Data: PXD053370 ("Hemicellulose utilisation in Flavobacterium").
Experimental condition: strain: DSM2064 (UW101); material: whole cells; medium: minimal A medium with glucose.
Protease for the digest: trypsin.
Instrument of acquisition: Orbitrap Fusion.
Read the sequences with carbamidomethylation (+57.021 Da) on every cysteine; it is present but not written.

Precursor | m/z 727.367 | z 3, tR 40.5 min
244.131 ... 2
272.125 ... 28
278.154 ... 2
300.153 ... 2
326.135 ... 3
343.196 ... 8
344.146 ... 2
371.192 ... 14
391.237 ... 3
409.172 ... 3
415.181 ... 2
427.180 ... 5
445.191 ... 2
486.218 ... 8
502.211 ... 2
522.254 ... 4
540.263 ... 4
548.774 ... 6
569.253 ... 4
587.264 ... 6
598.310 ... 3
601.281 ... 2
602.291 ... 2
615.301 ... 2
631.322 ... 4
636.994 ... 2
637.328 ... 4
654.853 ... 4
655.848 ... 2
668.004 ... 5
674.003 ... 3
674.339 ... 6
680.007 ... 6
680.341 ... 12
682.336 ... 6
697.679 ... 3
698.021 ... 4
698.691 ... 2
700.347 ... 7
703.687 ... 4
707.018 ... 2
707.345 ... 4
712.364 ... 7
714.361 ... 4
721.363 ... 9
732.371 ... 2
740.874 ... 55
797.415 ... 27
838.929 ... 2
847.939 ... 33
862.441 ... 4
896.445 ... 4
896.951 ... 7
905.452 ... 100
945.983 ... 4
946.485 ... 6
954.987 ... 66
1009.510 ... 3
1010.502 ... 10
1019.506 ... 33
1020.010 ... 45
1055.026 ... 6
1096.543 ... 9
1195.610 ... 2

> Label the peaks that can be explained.
278.154 is y2 | 391.237 is y3 | 862.441 is y7 | 1009.510 is y8 | 1096.543 is y9 | 548.774 is y9^2 | 1195.610 is y10 | 598.310 is y10^2 | 654.853 is y11^2 | 712.364 is y12^2 | 740.874 is y13^2 | 797.415 is y14^2 | 847.939 is y15^2 | 905.452 is y16^2 | 954.987 is y17^2 | 636.994 is y17^3 | 1019.506 is y18^2 | 680.007 is y18^3 | 1055.026 is y19^2 | 703.687 is y19^3 | 272.125 is b3 | 371.192 is b4 | 486.218 is b5 | 587.264 is b6 | 700.347 is b7 | 602.291 is y5-H2O | 540.263 is y9-NH3^2 | 838.929 is y15-H2O^2 | 896.445 is y16-H2O^2 | 945.983 is y17-H2O^2 | 1010.502 is y18-H2O^2 | 569.253 is b6-H2O | 682.336 is b7-H2O | 244.131 is a3 | 343.196 is a4 | 721.363 is parent-H2O^3 | 300.153 is internal AEV | 326.135 is internal EVD-H2O | 344.146 is internal EVD | 415.181 is internal AEVD | 445.191 is internal EVDT | 680.341 is y18^3+i | 896.951 is y16-H2O^2+i | 946.485 is y17-H2O^2+i | 1020.010 is y18^2+i

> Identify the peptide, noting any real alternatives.
- AAEVDTLGDLVSFNKNDLMK (prob. 99%)